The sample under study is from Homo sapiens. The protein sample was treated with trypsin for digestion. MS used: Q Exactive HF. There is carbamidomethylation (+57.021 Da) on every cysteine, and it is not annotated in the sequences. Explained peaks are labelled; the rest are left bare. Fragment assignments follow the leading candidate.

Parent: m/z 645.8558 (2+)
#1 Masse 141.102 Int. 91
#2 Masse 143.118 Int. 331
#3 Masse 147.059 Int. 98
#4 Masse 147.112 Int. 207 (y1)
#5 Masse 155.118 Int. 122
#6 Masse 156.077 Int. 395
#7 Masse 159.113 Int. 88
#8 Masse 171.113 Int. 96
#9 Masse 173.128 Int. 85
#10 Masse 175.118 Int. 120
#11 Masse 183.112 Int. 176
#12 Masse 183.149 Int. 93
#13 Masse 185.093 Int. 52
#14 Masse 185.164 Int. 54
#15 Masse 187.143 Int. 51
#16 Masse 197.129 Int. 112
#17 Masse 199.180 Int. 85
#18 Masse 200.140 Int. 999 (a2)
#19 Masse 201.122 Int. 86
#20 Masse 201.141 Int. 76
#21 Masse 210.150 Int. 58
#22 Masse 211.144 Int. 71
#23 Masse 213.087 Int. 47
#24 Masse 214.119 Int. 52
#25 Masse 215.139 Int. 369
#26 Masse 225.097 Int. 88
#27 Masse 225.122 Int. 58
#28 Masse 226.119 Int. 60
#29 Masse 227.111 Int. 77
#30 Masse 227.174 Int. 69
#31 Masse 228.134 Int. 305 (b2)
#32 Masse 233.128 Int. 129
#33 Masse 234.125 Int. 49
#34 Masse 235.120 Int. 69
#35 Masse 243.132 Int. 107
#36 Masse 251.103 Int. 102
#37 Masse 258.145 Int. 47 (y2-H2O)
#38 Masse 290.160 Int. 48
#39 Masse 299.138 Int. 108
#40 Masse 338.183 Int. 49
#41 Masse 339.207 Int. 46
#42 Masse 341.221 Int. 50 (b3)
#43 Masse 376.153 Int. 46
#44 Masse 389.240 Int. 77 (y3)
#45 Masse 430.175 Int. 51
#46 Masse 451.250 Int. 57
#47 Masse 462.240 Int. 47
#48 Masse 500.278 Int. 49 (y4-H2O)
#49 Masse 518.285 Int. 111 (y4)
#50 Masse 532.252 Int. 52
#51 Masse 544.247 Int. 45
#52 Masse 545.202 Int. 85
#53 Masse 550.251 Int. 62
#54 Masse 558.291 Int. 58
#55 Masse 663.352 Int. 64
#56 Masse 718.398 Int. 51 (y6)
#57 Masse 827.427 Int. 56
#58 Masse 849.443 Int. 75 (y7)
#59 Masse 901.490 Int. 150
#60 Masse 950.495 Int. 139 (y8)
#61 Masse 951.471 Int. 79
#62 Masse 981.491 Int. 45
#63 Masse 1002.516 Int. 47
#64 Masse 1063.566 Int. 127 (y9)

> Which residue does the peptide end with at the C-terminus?
The residue is lysine (K).

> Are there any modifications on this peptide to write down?
None.

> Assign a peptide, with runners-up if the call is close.
1) NILTMTVELEK (confident, 99%)

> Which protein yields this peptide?
Leucine-rich repeat-containing protein 37B (LRRC37B, Q96QE4), residues 697 to 707.

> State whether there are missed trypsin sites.
Zero missed sites.

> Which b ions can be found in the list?
b2 and b3.